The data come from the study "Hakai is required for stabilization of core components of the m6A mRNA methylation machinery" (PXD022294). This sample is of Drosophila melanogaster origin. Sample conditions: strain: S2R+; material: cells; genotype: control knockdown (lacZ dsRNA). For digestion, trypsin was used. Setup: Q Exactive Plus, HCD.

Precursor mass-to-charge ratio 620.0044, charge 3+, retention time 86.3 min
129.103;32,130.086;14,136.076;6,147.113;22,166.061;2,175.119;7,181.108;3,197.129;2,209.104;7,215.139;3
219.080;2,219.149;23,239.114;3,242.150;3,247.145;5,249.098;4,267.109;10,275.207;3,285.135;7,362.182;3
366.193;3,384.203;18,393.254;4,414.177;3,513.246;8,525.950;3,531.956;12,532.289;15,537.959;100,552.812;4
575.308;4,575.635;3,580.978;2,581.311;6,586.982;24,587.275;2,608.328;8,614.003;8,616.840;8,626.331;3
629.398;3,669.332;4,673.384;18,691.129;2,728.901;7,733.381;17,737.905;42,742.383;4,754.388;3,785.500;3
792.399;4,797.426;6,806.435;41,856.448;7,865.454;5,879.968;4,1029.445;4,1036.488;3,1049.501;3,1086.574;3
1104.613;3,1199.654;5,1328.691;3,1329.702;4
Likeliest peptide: VFHELQFGDRPVGTKK, probability 99%
Modified residues: none | Mass error: +0.9 ppm | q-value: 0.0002 | From protein: Ubiquitin carboxyl-terminal hydrolase 7 (Usp7, Q9VYQ8) | Position in protein: 290-305 | Taxon: Drosophila melanogaster | Neutral mass: 1856.991 Da | Residues whose order the peaks leave open: F7-D9, P11-T14
Peaks accounted for:
129.103;32 [y1-H2O+],130.086;14 [y1-NH3+],136.076;6 [unknown],147.113;22 [y1+],166.061;2 [unknown],175.119;7 [unknown],181.108;3 [unknown],197.129;2 [internal PV],209.104;7 [unknown],215.139;3 [unknown]
219.080;2 [unknown],219.149;23 [a2+],239.114;3 [internal HE-CO],242.150;3 [internal LQ],247.145;5 [b2+],249.098;4 [internal HE-H2O],267.109;10 [internal HE],275.207;3 [y2+],285.135;7 [internal FH],362.182;3 [unknown]
366.193;3 [b3-H2O+],384.203;18 [b3+],393.254;4 [y7++],414.177;3 [internal FHE],513.246;8 [b4+],525.950;3 [unknown],531.956;12 [unknown],532.289;15 [unknown],537.959;100 [y14+++],552.812;4 [y10++]
575.308;4 [unknown],575.635;3 [unknown],580.978;2 [unknown],581.311;6 [unknown],586.982;24 [y15+++],587.275;2 [unknown],608.328;8 [unknown],614.003;8 [precursor-H2O+++],616.840;8 [y11++],626.331;3 [b5+]
629.398;3 [y6+],669.332;4 [unknown],673.384;18 [y12++],691.129;2 [unknown],728.901;7 [y13-H2O++],733.381;17 [unknown],737.905;42 [y13++],742.383;4 [unknown],754.388;3 [b6+],785.500;3 [y7+]
792.399;4 [b14++],797.426;6 [y14-H2O++],806.435;41 [y14++],856.448;7 [b15++],865.454;5 [unknown],879.968;4 [y15++],1029.445;4 [unknown],1036.488;3 [unknown],1049.501;3 [unknown],1086.574;3 [unknown]
1104.613;3 [y10+],1199.654;5 [unknown],1328.691;3 [unknown],1329.702;4 [unknown]